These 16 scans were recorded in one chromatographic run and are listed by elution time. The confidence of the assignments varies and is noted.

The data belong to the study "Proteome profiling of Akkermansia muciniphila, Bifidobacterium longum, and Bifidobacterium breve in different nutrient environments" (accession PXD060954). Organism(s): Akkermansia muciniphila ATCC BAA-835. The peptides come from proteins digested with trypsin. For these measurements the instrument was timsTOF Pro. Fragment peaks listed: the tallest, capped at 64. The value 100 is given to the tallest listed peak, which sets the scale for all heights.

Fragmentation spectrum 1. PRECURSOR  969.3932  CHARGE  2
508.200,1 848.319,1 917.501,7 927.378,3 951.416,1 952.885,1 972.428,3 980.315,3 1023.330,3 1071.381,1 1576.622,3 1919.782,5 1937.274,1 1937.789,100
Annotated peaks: 1576.62 y14, 1071.38 b8, 1937.79 p
Top hit: VFDHC(+57.02)C(+57.02)HN(+0.98)GAYEGSGVK
ID confidence: 55%

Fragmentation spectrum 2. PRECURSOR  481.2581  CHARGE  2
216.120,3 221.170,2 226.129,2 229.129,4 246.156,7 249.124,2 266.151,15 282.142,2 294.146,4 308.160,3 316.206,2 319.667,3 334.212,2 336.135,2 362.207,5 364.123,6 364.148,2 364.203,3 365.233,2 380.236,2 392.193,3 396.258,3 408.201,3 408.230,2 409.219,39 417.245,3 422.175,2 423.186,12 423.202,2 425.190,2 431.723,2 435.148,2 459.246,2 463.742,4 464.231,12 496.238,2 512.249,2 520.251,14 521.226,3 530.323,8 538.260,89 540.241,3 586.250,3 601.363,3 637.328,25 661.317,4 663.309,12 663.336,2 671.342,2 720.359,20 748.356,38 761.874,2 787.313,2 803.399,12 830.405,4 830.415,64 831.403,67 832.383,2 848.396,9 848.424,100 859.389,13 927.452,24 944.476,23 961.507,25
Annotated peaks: 246.16 y2, 409.22 y3, 538.26 y4, 637.33 y5, 720.36 y6, 848.42 y7, 229.13 y2-NH3, 392.19 y3-NH3, 520.25 y4-H2O, 830.42 y7-H2O, 831.40 y7-NH3, 308.16 b3-NH3, 961.51 p, 364.15 int(EYA)
Top hit: IQT(-18.01)VEYAR
ID confidence: 90%
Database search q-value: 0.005
Stretches of unproven order: A7-R8

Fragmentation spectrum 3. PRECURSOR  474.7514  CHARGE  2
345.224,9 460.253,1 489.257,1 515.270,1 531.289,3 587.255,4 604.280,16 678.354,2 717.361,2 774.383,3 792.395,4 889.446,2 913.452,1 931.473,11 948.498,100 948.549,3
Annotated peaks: 345.22 y3, 460.25 y4, 531.29 y5, 678.35 y6, 792.40 y7, 489.26 b4, 604.28 b5, 717.36 b6, 774.38 b7, 587.26 b5-NH3, 948.50 p
Top hit: RNFADLGR
ID confidence: 99%
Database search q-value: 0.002
Stretches of unproven order: none

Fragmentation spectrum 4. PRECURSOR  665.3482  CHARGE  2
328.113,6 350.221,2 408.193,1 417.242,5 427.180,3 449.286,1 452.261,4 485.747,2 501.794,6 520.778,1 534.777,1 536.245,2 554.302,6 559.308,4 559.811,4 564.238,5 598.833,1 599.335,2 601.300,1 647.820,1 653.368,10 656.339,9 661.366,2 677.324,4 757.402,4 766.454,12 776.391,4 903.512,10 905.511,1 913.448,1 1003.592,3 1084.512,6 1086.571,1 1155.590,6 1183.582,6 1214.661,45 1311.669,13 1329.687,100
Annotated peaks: 417.24 y4, 554.30 y5, 653.37 y6, 766.45 y7, 903.51 y8, 452.26 y8(2+), 501.79 y9(2+), 559.31 y10(2+), 1214.66 y11, 328.11 b3, 427.18 b4, 564.24 b5, 677.32 b6, 776.39 b7, 913.45 b8, 1084.51 b10, 1183.58 b11, 598.83 y11-H2O(2+), 536.25 a5, 1155.59 a11, 656.34 p-H2O(2+), 1329.69 p, 449.29 int(VHIV), 661.37 int(PDVHIV), 559.81 y10(2+) iso1, 599.34 y11-H2O(2+) iso1
Top hit: DPDVHIVHGNVK
ID confidence: 99%
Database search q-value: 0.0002
Stretches of unproven order: G9-N10

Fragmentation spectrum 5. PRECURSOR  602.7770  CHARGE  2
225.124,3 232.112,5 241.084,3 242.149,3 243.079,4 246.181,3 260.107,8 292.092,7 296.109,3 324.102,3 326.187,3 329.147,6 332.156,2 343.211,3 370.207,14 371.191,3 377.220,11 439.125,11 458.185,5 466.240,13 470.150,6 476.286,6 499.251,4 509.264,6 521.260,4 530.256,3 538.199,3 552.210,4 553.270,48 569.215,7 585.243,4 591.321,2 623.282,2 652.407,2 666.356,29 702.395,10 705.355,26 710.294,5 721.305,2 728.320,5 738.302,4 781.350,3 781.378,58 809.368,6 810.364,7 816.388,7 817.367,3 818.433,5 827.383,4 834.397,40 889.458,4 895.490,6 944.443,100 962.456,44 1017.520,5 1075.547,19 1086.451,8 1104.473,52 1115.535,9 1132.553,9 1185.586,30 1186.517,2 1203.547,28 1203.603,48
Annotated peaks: 466.24 y3, 553.27 y4, 666.36 y5, 781.38 y6, 944.44 y7, 1104.47 y8, 260.11 b2, 538.20 b4, 738.30 b6, 1086.45 y8-H2O, 232.11 a2, 1203.55 p, 324.10 int(C(+57.02)Y), 439.13 int(C(+57.02)YD), 552.21 int(C(+57.02)YDL)
Top hit: VC(+57.02)YDLSYQR as its M+1 isotope
ID confidence: 99%
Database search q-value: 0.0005
Stretches of unproven order: Y7-R9

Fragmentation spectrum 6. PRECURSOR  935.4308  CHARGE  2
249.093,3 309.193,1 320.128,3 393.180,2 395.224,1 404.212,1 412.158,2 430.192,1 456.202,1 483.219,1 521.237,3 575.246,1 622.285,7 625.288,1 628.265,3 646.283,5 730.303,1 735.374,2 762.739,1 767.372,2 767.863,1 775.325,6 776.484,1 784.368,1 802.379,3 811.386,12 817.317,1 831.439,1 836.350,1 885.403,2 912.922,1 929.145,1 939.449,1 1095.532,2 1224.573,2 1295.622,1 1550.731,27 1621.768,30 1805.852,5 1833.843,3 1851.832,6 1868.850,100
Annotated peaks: 393.18 y3, 521.24 y4, 622.29 y5, 735.37 y6, 1095.53 y10, 1224.57 y11, 1295.62 y12, 1550.73 y15, 1621.77 y16, 811.39 y16(2+), 249.09 b2, 320.13 b3, 575.25 b6, 646.28 b7, 775.33 b8, 802.38 y16-H2O(2+)
Top hit: TM(+15.99)APGTAEGTTTITQDMK
ID confidence: 99%
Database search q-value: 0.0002
Stretches of unproven order: T1-M2, P4-T6, G9-T12, D16-K18

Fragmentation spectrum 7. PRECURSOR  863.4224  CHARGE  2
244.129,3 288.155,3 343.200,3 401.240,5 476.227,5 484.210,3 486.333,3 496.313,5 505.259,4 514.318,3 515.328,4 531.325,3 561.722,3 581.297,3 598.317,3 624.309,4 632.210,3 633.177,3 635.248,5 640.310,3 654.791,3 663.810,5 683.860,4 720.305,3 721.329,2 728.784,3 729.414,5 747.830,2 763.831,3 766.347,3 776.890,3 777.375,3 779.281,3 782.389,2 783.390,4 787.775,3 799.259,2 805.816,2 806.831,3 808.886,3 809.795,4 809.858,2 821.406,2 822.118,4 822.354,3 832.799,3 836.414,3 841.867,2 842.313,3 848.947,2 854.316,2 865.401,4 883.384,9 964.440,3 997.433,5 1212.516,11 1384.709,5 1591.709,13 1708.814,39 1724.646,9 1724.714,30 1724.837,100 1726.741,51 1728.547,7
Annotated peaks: 624.31 y6, 883.38 y9, 997.43 y10, 1212.52 y12, 288.16 b3, 401.24 b4, 514.32 b5, 729.41 b7, 721.33 y7-H2O, 654.79 y13-NH3(2+), 496.31 b5-H2O
Top hit: TSVLLSQNSGDYSGAAR
ID confidence: 85%
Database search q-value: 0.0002
Stretches of unproven order: T1-V3, S6-Q7, S9-D11, Y12-R17

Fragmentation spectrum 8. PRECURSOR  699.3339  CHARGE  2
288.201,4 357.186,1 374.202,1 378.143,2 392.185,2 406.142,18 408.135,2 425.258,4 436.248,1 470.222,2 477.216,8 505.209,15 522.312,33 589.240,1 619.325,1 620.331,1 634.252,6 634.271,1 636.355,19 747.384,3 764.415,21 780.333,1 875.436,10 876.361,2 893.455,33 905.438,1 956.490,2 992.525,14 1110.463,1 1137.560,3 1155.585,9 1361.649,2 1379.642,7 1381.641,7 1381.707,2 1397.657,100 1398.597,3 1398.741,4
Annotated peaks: 288.20 y2, 425.26 y3, 522.31 y4, 636.36 y5, 764.42 y6, 893.46 y7, 992.53 y8, 1155.59 y9, 406.14 b3, 505.21 b4, 634.25 b5, 876.36 b7, 1110.46 b9, 619.33 y5-NH3, 747.38 y6-NH3, 875.44 y7-H2O, 378.14 a3, 477.22 a4, 1397.66 p
Top hit: C(+39.99)VYVEQNPHLR
ID confidence: 75%

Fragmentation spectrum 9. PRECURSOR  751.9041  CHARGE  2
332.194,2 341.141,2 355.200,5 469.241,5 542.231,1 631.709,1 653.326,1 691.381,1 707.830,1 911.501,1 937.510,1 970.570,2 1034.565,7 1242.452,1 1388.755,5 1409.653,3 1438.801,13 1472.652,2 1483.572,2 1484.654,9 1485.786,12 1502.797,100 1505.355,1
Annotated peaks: 332.19 y4, 691.38 y7, 937.51 y9, 1034.57 y10, 1388.76 y13, 341.14 b3, 469.24 b4, 911.50 b8, 970.57 y10-CH4SO, 1502.80 p
Top hit: NPEKPFVVIM(+15.99)GGAK
ID confidence: 90%
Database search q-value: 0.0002
Stretches of unproven order: P2-E3, F6-V7, I9-M10, G11-K14

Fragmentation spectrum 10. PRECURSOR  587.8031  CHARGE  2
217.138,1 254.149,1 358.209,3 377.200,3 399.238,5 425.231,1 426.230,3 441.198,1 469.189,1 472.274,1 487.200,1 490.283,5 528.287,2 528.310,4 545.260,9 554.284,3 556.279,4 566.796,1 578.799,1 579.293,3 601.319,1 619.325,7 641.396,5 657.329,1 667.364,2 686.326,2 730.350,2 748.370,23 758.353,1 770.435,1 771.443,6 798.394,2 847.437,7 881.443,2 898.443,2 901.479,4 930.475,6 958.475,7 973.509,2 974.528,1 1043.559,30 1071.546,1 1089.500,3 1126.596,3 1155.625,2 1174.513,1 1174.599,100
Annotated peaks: 377.20 y3, 490.28 y4, 619.33 y5, 748.37 y6, 847.44 y7, 930.48 y8, 1043.56 y9, 556.28 b5, 798.39 b7, 472.27 y4-H2O, 601.32 y5-H2O, 730.35 y6-H2O, 881.44 b8-H2O, 217.14 a2, 578.80 p-H2O(2+), 579.29 p-NH3(2+), 1174.60 p, 441.20 int(T(-18.01)VEE)
Top hit: MLT(-18.01)VEELTEK
ID confidence: 90%
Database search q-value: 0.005
Stretches of unproven order: T8-K10

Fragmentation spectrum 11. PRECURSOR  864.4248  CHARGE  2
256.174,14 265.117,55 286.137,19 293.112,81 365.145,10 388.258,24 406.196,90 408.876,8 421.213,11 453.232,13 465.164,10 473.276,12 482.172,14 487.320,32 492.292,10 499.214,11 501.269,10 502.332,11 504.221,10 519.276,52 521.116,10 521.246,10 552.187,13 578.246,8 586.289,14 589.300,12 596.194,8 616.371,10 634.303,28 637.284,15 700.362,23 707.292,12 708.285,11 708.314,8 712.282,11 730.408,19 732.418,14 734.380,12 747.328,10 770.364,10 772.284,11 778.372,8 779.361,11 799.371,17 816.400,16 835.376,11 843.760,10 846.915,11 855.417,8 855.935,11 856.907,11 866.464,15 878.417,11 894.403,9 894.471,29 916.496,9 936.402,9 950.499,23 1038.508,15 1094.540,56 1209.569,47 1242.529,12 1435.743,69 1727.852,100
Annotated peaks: 388.26 y4, 487.32 y5, 730.41 y7, 950.50 y9, 1094.54 y11, 1209.57 y12, 1435.74 y14, 293.11 b2, 406.20 b3, 519.28 b4, 634.30 b5, 778.37 b7, 835.38 b8, 501.27 b4-H2O, 265.12 a2, 855.42 p-H2O(2+), 1727.85 p, 286.14 int(LDG), 365.15 int(GSGY)
Top hit: YELLDGSGYN(+0.98)QVGIAK
ID confidence: 55%
Could also be: YELLDGSGYNQ(+0.98)VGIAK (confidence 45%)
These differ only in where the modification sits.

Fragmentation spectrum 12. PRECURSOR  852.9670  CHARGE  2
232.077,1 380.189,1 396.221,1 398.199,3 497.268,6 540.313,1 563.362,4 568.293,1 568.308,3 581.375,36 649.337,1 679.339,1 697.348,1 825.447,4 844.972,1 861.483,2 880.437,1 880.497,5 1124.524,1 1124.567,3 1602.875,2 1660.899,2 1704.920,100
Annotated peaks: 581.38 y5, 880.50 y8, 398.20 b4, 497.27 b5, 568.31 b6, 697.35 b7, 825.45 b8, 1124.57 b11, 380.19 b4-H2O, 679.34 b7-H2O, 540.31 a6, 1704.92 p, 396.22 int(PAQV)
Top hit: TPAQVAEKPSDPPIVR
ID confidence: 90%
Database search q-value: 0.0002
Stretches of unproven order: T1-Q4, P9-D11, P12-R16

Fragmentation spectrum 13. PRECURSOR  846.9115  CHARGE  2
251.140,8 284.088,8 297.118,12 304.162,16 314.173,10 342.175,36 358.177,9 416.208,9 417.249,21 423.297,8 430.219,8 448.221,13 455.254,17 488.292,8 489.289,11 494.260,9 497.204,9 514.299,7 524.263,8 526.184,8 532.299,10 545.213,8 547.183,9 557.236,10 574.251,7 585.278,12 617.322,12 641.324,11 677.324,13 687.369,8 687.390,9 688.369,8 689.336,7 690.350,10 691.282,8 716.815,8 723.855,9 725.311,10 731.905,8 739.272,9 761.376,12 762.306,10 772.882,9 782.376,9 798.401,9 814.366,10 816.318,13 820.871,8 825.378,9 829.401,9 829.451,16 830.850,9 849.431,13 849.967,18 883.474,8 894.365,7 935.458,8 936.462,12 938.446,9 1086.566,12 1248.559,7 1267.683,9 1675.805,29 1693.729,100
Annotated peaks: 304.16 y2, 417.25 y3, 488.29 y4, 617.32 y5, 935.46 y7, 342.18 b3, 455.25 b4
Top hit: NLNLSSEW(+3.99)QEAIER
ID confidence: 85%
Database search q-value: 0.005
Stretches of unproven order: N1-N3, S5-E7, W8-Q9, E13-R14

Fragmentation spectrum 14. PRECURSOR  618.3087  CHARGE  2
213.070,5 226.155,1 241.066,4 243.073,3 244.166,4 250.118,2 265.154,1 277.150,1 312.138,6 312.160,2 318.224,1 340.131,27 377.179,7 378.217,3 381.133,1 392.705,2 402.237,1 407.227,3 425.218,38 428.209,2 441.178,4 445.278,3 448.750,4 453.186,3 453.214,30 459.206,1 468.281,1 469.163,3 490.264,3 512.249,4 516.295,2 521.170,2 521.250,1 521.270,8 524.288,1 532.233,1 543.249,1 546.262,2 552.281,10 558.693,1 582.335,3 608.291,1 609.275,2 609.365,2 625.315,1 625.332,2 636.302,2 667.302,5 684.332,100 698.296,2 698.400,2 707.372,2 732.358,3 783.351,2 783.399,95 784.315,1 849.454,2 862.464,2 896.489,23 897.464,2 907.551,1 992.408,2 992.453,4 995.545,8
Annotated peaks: 244.17 y2, 407.23 y3, 521.27 y4, 684.33 y5, 783.40 y6, 896.49 y7, 448.75 y7(2+), 995.55 y8, 241.07 b2, 340.13 b3, 453.21 b4, 552.28 b5, 992.45 b8, 226.16 y2-H2O, 667.30 y5-NH3, 213.07 a2, 312.14 a3, 425.22 a4, 524.29 a5, 377.18 int(VYN), 441.18 int(YNY), 490.26 int(IVYN)
Top hit: C(+39.99)PVIVYNYPK
ID confidence: 75%

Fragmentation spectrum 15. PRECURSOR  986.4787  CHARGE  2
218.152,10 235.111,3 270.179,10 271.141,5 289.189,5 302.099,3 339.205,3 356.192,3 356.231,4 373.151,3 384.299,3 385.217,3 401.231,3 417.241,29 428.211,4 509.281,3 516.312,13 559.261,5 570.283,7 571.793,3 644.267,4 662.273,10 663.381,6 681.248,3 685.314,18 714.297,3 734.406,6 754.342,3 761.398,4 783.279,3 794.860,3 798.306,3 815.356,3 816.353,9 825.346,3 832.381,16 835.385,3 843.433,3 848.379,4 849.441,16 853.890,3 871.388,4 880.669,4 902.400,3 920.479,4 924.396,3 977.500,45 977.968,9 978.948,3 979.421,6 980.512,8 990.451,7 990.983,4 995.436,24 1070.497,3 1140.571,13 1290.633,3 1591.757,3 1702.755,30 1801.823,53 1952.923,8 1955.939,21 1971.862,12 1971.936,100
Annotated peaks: 218.15 y2, 289.19 y3, 417.24 y4, 516.31 y5, 663.38 y6, 734.41 y7, 849.44 y8, 920.48 y9, 977.50 y10, 1140.57 y11, 794.86 y15(2+), 1702.76 y16, 1801.82 y17, 270.18 b3, 570.28 b6, 685.31 b7, 832.38 b8, 995.44 b9, 815.36 b8-NH3, 977.97 p-NH3(2+), 1971.94 p, 302.10 int(ADD)
Top hit: AVVNADDFYGADAFVQAAK
ID confidence: 99%
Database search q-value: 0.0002
Stretches of unproven order: A1-V2, A5-D6, A18-K19

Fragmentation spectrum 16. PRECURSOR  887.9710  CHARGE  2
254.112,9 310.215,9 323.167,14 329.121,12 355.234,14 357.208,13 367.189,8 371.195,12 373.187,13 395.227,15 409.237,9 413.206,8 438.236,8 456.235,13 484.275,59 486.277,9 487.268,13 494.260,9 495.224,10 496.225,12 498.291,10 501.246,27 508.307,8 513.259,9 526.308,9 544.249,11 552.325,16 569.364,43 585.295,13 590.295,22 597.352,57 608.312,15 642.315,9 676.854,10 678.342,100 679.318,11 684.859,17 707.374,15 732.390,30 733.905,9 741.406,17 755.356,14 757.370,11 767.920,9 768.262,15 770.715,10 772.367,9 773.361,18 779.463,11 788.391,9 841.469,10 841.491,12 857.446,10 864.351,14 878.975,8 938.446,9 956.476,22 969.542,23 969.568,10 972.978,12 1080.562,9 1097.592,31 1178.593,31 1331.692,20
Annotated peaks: 494.26 y5, 678.34 y7, 1178.59 y11, 355.23 b4, 484.28 b5, 597.35 b6, 841.49 b8, 969.54 b9, 1097.59 b10, 788.39 y8-H2O, 1080.56 b10-NH3, 569.36 a6, 878.98 p-H2O(2+), 373.19 int(PFQ), 501.25 int(PFQQ)
Top hit: IVAAELPFQQPSSLAGF
ID confidence: 90%
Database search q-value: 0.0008
Stretches of unproven order: I1-A4, P7-F8, P11-S12, S13-F17